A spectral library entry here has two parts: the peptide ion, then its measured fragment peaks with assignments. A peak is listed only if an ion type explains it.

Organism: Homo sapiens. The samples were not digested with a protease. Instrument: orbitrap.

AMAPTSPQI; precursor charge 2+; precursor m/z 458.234
70.066	67	imm P
84.045	14	imm Q-NH3
86.097	100	imm L/I
101.071	16	imm Q
132.102	53	y1
175.090	78	a2
203.085	81	b2
226.119	46	internal-PQ
242.150	9	y2-H2O
243.133	11	y2-NH3
268.129	19	internal-PTS-H2O
274.122	16	b3
286.140	14	internal-PTS
340.187	27	y3-NH3
357.213	61	y3
444.245	9	y4
511.252	16	internal-PTSPQ
541.244	10	b6-H2O
559.256	12	b6
642.345	12	y6
ID confidence: confident, 99%